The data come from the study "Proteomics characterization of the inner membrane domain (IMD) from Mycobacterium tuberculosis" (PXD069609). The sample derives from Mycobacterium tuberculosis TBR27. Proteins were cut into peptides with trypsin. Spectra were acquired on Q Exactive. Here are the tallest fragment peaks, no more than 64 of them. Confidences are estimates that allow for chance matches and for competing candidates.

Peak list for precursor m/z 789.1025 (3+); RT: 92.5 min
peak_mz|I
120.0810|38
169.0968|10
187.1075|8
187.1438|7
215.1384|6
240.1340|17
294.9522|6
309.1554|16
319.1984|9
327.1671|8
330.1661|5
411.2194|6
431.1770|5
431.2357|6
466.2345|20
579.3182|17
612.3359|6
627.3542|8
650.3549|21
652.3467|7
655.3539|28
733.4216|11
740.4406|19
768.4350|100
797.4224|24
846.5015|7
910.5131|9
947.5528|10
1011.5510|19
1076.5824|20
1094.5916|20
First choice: DRVVNAIPAASFLTLFALM(ox)TAK, probability 90%
Order not shown by the fragments: D1-A6, P8-S11, F12-L13, T20-K22
Assignments: 120.0810 (immonium F), 169.0968 (internal PA), 187.1438 (internal LT-CO), 215.1384 (internal LT), 240.1340 (internal PAA), 319.1984 (y3), 327.1671 (internal PAAS), 466.2345 (y4), 579.3182 (y5), 612.3359 (b12-H2O++), 627.3542 (y11-H2O++), 650.3549 (y6), 655.3539 (b6), 733.4216 (y7-CH4SO), 740.4406 (a7), 768.4350 (b7), 797.4224 (y7), 846.5015 (y8-CH4SO), 910.5131 (y8), 947.5528 (y9-CH4SO), 1011.5510 (y9), 1076.5824 (b11-H2O), 1094.5916 (b11)